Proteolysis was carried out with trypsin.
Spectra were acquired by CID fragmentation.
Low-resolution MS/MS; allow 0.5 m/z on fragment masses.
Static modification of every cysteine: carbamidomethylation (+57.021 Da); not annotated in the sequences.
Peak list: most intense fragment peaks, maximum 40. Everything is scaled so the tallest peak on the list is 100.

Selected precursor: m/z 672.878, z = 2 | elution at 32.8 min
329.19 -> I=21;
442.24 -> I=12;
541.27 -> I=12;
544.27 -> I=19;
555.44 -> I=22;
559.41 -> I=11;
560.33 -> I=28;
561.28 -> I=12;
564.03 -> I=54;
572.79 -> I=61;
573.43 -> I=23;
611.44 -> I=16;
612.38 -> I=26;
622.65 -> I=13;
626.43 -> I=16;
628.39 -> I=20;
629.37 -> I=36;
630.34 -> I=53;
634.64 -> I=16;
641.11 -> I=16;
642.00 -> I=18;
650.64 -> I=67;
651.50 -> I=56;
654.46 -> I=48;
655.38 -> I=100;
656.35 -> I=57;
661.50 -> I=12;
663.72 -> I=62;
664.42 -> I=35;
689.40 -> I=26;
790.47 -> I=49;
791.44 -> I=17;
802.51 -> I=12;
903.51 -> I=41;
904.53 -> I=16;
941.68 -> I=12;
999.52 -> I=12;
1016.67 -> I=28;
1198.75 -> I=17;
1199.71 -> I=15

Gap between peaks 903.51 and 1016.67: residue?
The residue mass of leucine or isoleucine (L/I) is 113.08, which matches the gap of 113.16.

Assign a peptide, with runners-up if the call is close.
TVQLLTERQEK, 99%

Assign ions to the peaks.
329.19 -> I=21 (b3);
442.24 -> I=12 (b4);
541.27 -> I=12 (?);
544.27 -> I=19 (?);
555.44 -> I=22 (b5);
559.41 -> I=11 (?);
560.33 -> I=28 (y4);
561.28 -> I=12 (y4 13C);
564.03 -> I=54 (?);
572.79 -> I=61 (y9++);
573.43 -> I=23 (?);
611.44 -> I=16 (?);
612.38 -> I=26 (?);
622.65 -> I=13 (y10++);
626.43 -> I=16 (?);
628.39 -> I=20 (?);
629.37 -> I=36 (?);
630.34 -> I=53 (?);
634.64 -> I=16 (?);
641.11 -> I=16 (?);
642.00 -> I=18 (?);
650.64 -> I=67 (?);
651.50 -> I=56 (?);
654.46 -> I=48 (?);
655.38 -> I=100 (?);
656.35 -> I=57 (?);
661.50 -> I=12 (?);
663.72 -> I=62 (precursor-H2O++);
664.42 -> I=35 (?);
689.40 -> I=26 (y5);
790.47 -> I=49 (y6);
791.44 -> I=17 (y6 13C);
802.51 -> I=12 (?);
903.51 -> I=41 (y7);
904.53 -> I=16 (y7 13C);
941.68 -> I=12 (b8);
999.52 -> I=12 (y8-NH3);
1016.67 -> I=28 (y8);
1198.75 -> I=17 (b10);
1199.71 -> I=15 (b10 13C)

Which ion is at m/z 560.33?
The peak at m/z 560.33 is y4: the last 4 residues (RQEK), charge 1+.

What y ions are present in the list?
y4, y5, y6, y7, y8, y9 and y10.